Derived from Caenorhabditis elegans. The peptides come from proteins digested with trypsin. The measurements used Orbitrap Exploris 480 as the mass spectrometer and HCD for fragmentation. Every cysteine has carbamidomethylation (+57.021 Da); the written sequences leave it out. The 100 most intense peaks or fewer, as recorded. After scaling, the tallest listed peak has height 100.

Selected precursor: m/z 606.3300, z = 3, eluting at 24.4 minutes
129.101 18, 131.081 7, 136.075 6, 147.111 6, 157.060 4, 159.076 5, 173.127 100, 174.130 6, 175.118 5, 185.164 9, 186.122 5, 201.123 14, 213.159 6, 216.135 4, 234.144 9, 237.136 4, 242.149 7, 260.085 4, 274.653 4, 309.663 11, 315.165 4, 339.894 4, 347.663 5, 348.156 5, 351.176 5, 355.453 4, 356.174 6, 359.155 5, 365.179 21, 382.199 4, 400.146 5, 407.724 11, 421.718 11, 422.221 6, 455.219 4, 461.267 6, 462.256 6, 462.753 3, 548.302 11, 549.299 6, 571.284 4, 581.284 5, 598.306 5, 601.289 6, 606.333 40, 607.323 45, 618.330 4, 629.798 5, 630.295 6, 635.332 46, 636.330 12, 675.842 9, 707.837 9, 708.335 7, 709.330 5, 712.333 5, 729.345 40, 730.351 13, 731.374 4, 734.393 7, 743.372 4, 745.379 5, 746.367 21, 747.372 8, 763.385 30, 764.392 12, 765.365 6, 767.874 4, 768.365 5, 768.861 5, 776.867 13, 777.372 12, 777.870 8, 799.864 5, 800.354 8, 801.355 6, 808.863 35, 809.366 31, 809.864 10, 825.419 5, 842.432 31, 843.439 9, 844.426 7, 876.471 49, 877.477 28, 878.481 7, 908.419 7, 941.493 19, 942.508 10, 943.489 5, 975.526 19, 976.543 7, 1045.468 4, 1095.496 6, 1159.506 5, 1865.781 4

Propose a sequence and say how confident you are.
{"GTGKEQQIVIQSSGGLSK": "99%"}

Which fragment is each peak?
147.111 is y1+ +K | 234.144 is y2+ +S | 461.267 is y5+ +GGL | 548.302 is y6+ +S | 274.653 is y6++ | 635.332 is y7+ +S | 763.385 is y8+ +Q | 382.199 is y8++ | 876.471 is y9+ +I | 975.526 is y10+ +V | 159.076 is b2+ +GT | 601.289 is b6+ | 729.345 is b7+ +Q | 365.179 is b7++ | 842.432 is b8+ +I | 421.718 is b8++ | 941.493 is b9+ +V | 129.101 is y1-H2O+ | 216.135 is y2-H2O+ | 745.379 is y8-H2O+ | 746.367 is y8-NH3+ | 455.219 is b5-H2O+ | 356.174 is b7-H2O++ | 131.081 is a2+ | 173.127 is internal-LS-CO | 185.164 is internal-IV-CO | 186.122 is internal-GK | 201.123 is internal-LS | 213.159 is internal-IV | 242.149 is internal-QI | 315.165 is internal-GKE | 174.130 is internal-LS-CO M+1 | 422.221 is b8++ M+1 | 636.330 is y7+ M+1 | 730.351 is b7+ M+1 | 747.372 is y8-NH3+ M+1 | 764.392 is y8+ M+1 | 843.439 is b8+ M+1 | 877.477 is y9+ M+1 | 878.481 is y9+ M+2

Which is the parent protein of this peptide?
Heat shock protein hsp-6 (hsp-6, P11141), residues 517 to 534.